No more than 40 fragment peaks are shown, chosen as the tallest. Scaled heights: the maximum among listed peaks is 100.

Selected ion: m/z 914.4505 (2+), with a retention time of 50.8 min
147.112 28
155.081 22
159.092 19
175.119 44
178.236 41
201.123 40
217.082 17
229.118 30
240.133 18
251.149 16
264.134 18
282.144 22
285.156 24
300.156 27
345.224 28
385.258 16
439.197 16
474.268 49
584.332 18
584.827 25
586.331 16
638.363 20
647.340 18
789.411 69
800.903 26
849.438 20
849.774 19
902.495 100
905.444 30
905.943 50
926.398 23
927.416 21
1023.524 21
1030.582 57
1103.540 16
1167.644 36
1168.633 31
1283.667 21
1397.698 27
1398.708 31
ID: EVAMDDHKLSLDELGR
Match confidence: 99%
Molecular formula: C76H126N22O28S
Theoretical neutral mass: 1826.8833 Da
Bond coverage: 10 of 15
From protein: Sodium/potassium-transporting ATPase subunit alpha-2 (Atp1a2, Q6PIE5)
Position in protein: 36-51
Species: Mus musculus
Measured neutral mass: 1826.886 Da
Residues whose order the peaks leave open: E1-V2, S10-D12, L14-G15
Interpreted peaks:
| m/z | ion |
|---|---|
| 175.119 | y1 |
| 201.123 | a2 |
| 229.118 | b2 |
| 282.144 | b3-H2O |
| 300.156 | b3 |
| 345.224 | y3 |
| 474.268 | y4 |
| 584.332 | y10++ |
| 789.411 | y7 |
| 902.495 | y8 |
| 905.444 | precursor-H2O++ |
| 905.943 | precursor-NH3++ |
| 926.398 | b8 |
| 1030.582 | y9 |
| 1167.644 | y10 |
| 1397.698 | y12 |
| 1398.708 | y12 isotope |

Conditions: The origin of the sample is Mus musculus. The sample: strain: C57; material: sensorimotor cortex homogenate; treatment: alpha-synuclein preformed fibrils; time: 3 months post-injection; extract: phosphopeptide enrichment (PolyMAC). Digestion of the proteins employed trypsin. Run on Orbitrap Fusion Lumos, fragmented with HCD.